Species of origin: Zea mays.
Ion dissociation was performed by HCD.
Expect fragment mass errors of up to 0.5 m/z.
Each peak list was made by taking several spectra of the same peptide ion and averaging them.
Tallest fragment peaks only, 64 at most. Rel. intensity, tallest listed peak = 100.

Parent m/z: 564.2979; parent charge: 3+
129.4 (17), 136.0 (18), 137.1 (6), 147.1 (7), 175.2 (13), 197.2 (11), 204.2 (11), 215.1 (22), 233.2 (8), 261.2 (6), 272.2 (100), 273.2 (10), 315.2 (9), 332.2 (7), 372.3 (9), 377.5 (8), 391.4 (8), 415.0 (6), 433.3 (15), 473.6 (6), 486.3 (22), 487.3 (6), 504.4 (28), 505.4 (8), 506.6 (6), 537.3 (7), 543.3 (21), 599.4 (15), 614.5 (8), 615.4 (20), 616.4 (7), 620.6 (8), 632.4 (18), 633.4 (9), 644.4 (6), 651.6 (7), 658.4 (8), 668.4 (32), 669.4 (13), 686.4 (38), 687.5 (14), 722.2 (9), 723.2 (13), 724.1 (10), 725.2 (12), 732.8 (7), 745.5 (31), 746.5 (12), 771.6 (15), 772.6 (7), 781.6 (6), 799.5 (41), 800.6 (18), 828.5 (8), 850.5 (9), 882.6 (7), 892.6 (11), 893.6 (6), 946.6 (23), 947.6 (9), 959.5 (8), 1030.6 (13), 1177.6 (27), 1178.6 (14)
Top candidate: RAEELSLM(ox)LQATQGK
Chance of being right: 99%
Next best: n/a
Chemical formula: C70H123N21O25S
Calculated monoisotopic mass: 1689.8720 Da
Cleavages seen: 12 of 14
Stretches of unproven order: R1-A2
Ions assigned: 147.1 [y1], 204.2 [y2], 315.2 [y3-NH3], 332.2 [y3], 391.4 [b7-H2O++], 433.3 [y4], 486.3 [b4], 504.4 [y5], 505.4 [y5 isotope], 599.4 [b5], 614.5 [y6-H2O], 615.4 [y6-NH3], 616.4 [y6-NH3 isotope], 632.4 [y6], 633.4 [y6 isotope], 658.4 [a6], 686.4 [b6], 687.5 [b6 isotope], 732.8 [y13++], 745.5 [y7], 746.5 [y7 isotope], 781.6 [b7-H2O], 799.5 [b7], 800.6 [b7 isotope], 892.6 [y8], 893.6 [y8 isotope], 946.6 [b8], 947.6 [b8 isotope]